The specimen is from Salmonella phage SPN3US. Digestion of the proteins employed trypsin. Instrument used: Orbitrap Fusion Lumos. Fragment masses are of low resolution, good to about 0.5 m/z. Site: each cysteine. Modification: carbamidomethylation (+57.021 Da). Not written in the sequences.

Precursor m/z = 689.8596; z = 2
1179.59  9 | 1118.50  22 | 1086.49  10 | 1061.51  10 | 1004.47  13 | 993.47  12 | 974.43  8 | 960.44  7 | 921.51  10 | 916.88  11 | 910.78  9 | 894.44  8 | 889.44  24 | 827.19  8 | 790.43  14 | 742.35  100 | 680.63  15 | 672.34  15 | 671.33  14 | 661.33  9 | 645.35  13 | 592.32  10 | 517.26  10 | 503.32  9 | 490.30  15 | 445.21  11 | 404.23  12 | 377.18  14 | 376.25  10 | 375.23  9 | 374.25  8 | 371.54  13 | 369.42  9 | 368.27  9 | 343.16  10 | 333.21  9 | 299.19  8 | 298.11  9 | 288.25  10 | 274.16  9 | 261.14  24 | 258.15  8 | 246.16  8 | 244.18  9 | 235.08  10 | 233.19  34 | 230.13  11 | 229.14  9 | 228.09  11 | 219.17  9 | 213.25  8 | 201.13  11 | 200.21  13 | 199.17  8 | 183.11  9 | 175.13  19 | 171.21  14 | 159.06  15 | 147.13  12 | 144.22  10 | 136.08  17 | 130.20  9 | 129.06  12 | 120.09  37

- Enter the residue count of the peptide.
  The peptide is 12 residues long.

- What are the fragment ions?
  {"y1": 175.13, "y2": 288.25, "y4": 517.26, "y6": 645.35, "y7": 742.35, "y8": 889.44, "y8 2+": 445.21, "y9": 1004.47, "y10": 1118.50, "b2": 261.14, "b3": 375.23, "b4": 490.30, "a2": 233.19}

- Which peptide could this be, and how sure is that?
  FLNDFPGAQTIR, 0.99

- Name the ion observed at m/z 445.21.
  At m/z 445.21: y8 2+, corresponding to the last 8 residues (FPGAQTIR), charge 2+.

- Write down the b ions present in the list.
  b2, b3 and b4.

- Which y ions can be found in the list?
  y1, y2, y4, y6, y7, y8, y9 and y10.

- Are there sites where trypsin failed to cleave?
  None present.